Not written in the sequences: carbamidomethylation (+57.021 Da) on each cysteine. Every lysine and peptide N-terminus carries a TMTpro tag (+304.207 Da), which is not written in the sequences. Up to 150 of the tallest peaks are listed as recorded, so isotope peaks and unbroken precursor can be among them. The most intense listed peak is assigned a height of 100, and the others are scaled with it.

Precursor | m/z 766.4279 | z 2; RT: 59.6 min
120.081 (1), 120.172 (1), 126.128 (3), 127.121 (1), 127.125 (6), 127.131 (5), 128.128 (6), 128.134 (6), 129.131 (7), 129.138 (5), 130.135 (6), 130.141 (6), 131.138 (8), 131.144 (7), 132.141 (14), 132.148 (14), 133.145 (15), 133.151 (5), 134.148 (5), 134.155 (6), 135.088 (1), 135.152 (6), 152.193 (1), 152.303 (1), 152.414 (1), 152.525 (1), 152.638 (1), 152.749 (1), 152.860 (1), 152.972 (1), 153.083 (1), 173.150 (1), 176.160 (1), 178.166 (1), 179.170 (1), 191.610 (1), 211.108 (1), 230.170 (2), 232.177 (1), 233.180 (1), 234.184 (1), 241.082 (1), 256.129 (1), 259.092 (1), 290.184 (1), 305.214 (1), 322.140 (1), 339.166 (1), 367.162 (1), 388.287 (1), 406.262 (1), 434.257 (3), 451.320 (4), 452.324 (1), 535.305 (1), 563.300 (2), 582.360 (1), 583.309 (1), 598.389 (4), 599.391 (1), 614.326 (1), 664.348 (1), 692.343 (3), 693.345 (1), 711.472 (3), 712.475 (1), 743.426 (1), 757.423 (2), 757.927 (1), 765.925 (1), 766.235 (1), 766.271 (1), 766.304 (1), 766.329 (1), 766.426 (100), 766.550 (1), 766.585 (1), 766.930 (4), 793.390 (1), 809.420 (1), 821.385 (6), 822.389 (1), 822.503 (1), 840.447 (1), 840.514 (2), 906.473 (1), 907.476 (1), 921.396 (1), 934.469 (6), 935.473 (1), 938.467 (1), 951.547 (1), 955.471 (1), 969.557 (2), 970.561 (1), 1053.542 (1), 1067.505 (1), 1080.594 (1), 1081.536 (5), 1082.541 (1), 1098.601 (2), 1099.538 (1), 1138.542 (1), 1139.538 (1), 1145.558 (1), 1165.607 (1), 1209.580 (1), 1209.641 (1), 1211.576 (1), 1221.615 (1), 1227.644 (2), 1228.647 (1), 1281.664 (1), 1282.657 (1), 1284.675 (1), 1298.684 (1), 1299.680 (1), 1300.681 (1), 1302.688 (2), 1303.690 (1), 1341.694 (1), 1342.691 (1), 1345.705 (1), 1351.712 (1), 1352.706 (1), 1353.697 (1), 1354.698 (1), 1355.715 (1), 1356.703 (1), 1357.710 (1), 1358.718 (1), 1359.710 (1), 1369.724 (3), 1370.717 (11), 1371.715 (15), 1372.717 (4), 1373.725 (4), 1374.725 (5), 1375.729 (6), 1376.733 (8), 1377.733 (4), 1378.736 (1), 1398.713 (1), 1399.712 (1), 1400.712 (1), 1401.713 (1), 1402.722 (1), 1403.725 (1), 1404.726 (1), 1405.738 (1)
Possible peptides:
1. EEEELFK [99%]
Intensity explained: 76%
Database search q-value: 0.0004
Protein match: Acyl-coenzyme A thioesterase 9, mitochondrial (Acot9, Q9R0X4)
Protein positions: 225-231
Order taken from the database: none
Peak assignments: y1 = 451.32 | y2 = 598.39 | y3 = 711.47 | y4 = 840.51 | y5 = 969.56 | y6 = 1098.60 | b1 = 434.26 | b2 = 563.30 | b3 = 692.34 | b4 = 821.39 | b5 = 934.47 | b6 = 1081.54 | y4-H2O = 822.50 | y5-H2O = 951.55 | y6-H2O = 1080.59 | a1 = 406.26 | a2 = 535.31 | a3 = 664.35 | a4 = 793.39 | a5 = 906.47 | a6 = 1053.54 | precursor-H2O²⁺ = 757.42 | precursor²⁺ = 766.43 | F immonium = 120.08 | intact tag = 305.21 | tag reporter = 126.13 | tag reporter = 127.12 | tag reporter = 127.13 | tag reporter = 127.13 | tag reporter = 128.13 | tag reporter = 128.13 | tag reporter = 129.13 | tag reporter = 129.14 | tag reporter = 130.14 | tag reporter = 130.14 | tag reporter = 131.14 | tag reporter = 131.14 | tag reporter = 132.14 | tag reporter = 132.15 | tag reporter = 133.15 | tag reporter = 133.15 | tag reporter = 134.15 | tag reporter = 134.16 | tag reporter = 135.15 | y1 M+1 = 452.32 | y2 M+1 = 599.39 | b3 M+1 = 693.35 | y3 M+1 = 712.48 | precursor-H2O²⁺ M+1 = 757.93 | precursor²⁺ M+1 = 766.93 | b4 M+1 = 822.39 | a5 M+1 = 907.48 | b5 M+1 = 935.47 | y5 M+1 = 970.56 | b6 M+1 = 1082.54

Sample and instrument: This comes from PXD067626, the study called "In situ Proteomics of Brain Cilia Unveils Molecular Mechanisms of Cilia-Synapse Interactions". Species of origin: Mus musculus. Conditions of this sample: extract: streptavidin-enriched biotinylated proteins; fraction: fraction 1. Proteins were proteolysed with trypsin. Fragment ions were generated by HCD.